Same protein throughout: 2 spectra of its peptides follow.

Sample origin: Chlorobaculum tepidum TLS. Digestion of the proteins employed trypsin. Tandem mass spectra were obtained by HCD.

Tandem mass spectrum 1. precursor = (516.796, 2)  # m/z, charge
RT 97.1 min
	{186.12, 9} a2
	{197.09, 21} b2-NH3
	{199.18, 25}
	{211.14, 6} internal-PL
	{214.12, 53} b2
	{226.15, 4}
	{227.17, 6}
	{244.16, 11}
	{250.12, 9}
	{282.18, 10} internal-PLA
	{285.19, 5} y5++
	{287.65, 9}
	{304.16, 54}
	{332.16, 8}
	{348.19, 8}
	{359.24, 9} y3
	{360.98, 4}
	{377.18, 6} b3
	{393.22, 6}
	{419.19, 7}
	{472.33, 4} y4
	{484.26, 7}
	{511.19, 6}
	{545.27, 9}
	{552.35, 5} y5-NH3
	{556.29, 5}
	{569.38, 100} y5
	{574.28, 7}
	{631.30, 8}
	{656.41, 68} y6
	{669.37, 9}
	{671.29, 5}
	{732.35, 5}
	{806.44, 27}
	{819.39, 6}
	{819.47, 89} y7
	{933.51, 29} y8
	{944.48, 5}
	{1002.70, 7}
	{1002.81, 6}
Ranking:
- VNYSPLAIR	0.99

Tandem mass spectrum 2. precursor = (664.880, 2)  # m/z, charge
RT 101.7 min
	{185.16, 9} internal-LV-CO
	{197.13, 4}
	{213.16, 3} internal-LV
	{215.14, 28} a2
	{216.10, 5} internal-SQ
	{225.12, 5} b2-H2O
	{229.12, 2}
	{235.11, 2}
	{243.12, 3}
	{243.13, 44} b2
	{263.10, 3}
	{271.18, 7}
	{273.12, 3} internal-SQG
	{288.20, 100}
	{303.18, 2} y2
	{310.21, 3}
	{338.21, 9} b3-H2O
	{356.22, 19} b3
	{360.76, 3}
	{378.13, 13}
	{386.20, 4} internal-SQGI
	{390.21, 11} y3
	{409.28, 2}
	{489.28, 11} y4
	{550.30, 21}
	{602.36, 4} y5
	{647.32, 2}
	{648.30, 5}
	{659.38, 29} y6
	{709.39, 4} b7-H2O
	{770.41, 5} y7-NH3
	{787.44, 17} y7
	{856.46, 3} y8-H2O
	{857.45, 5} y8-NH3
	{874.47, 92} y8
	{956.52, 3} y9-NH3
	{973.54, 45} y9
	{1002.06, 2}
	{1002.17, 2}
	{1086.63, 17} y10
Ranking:
- ELLVSQGIVSQR	0.99

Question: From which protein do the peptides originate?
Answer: Zinc metallopeptidase (CT0786, Q8KEA3).

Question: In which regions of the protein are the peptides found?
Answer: VNYSPLAIR (110-118), ELLVSQGIVSQR (181-192).

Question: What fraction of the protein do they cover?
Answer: 21 of 231 residues (9%).